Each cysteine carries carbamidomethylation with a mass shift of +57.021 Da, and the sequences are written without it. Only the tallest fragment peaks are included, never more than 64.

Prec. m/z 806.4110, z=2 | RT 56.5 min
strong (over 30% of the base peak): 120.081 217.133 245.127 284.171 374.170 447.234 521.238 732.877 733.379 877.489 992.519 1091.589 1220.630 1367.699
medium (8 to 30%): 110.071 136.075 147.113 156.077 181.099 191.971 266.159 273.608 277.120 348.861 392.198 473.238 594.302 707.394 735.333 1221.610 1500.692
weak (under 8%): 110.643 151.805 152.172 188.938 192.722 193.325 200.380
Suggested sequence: FPFEVDGLLFYHK
Est. probability: 0.99
Mods: none
Chemical formula: C81H110N16O19
Error: -3.6 ppm
Bonds covered: 10 of 12
Measured neutral mass: 1610.807 Da
Peak assignments: immonium H = 110.071, immonium F = 120.081, immonium Y = 136.075, y1 = 147.113, a2 = 217.133, b2 = 245.127, y2-H2O = 266.159, internal FE = 277.120, y2 = 284.171, internal PFE = 374.170, b3 = 392.198, y3 = 447.234, internal PFEV = 473.238, b4 = 521.238, y4 = 594.302, y12++ = 732.877, y12++ isotope = 733.379, b6 = 735.333, y7 = 877.489, y8 = 992.519, y9 = 1091.589, y10 = 1220.630, y11 = 1367.699

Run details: The specimen is from Homo sapiens. MS/MS fragmentation: HCD.